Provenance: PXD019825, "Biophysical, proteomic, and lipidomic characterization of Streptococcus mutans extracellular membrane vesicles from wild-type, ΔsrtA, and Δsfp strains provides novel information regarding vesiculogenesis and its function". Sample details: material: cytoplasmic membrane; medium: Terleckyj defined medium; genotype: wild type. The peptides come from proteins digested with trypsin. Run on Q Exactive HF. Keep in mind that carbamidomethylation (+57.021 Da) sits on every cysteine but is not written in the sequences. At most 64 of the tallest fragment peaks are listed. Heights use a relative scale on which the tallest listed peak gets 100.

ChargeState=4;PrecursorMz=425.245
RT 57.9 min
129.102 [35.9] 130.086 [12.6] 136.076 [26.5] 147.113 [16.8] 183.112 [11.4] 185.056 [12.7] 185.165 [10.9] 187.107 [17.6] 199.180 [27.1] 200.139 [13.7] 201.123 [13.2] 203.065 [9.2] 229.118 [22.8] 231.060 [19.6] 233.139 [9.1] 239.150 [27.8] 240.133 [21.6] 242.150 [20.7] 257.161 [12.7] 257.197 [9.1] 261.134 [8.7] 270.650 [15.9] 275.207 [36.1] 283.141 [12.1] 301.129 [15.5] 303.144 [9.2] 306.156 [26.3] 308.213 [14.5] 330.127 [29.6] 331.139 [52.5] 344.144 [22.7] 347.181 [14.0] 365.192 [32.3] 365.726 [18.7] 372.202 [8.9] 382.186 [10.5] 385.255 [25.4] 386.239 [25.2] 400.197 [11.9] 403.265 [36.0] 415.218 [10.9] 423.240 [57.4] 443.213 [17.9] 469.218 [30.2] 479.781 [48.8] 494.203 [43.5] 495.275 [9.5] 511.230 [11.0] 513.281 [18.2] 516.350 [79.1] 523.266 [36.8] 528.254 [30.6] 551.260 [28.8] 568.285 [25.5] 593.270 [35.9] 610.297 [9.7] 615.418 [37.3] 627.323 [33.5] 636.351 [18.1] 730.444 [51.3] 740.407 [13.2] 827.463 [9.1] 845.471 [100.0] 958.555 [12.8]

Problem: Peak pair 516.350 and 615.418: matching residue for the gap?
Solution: The difference is 99.068, which corresponds to valine (V), residue mass 99.068.

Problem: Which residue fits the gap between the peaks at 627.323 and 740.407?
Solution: A gap of 113.084 fits leucine or isoleucine (L/I), residue mass 113.084.

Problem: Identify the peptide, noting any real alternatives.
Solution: NIHYVIIDDVIQKK
Probability correct: 0.99

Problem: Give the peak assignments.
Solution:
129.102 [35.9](y1-H2O) 130.086 [12.6](y1-NH3) 136.076 [26.5](imm Y) 147.113 [16.8](y1) 183.112 [11.4](unknown) 185.056 [12.7](unknown) 185.165 [10.9](unknown) 187.107 [17.6](unknown) 199.180 [27.1](unknown) 200.139 [13.7](a2) 201.123 [13.2](internal ID-CO) 203.065 [9.2](internal DD-CO) 229.118 [22.8](internal ID) 231.060 [19.6](internal DD) 233.139 [9.1](unknown) 239.150 [27.8](unknown) 240.133 [21.6](unknown) 242.150 [20.7](internal IQ) 257.161 [12.7](internal QK) 257.197 [9.1](y2-H2O) 261.134 [8.7](unknown) 270.650 [15.9](unknown) 275.207 [36.1](y2) 283.141 [12.1](unknown) 301.129 [15.5](internal HY) 303.144 [9.2](unknown) 306.156 [26.3](unknown) 308.213 [14.5](y5²⁺) 330.127 [29.6](internal DDV) 331.139 [52.5](unknown) 344.144 [22.7](internal IDD) 347.181 [14.0](b3-H2O) 365.192 [32.3](b3) 365.726 [18.7](y6²⁺) 372.202 [8.9](unknown) 382.186 [10.5](unknown) 385.255 [25.4](y3-H2O) 386.239 [25.2](y3-NH3) 400.197 [11.9](internal HYV) 403.265 [36.0](y3) 415.218 [10.9](unknown) 423.240 [57.4](y7²⁺) 443.213 [17.9](internal IDDV) 469.218 [30.2](unknown) 479.781 [48.8](y8²⁺) 494.203 [43.5](unknown) 495.275 [9.5](unknown) 511.230 [11.0](b4-NH3) 513.281 [18.2](internal IHYV) 516.350 [79.1](y4) 523.266 [36.8](unknown) 528.254 [30.6](b4) 551.260 [28.8](unknown) 568.285 [25.5](unknown) 593.270 [35.9](unknown) 610.297 [9.7](b5-NH3) 615.418 [37.3](y5) 627.323 [33.5](b5) 636.351 [18.1](unknown) 730.444 [51.3](y6) 740.407 [13.2](b6) 827.463 [9.1](y7-H2O) 845.471 [100.0](y7) 958.555 [12.8](y8)

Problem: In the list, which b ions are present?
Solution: b3, b4, b5 and b6.

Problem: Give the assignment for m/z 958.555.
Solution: m/z 958.555 is identified as y8, representing the last 8 residues (IDDVIQKK), charge 1+.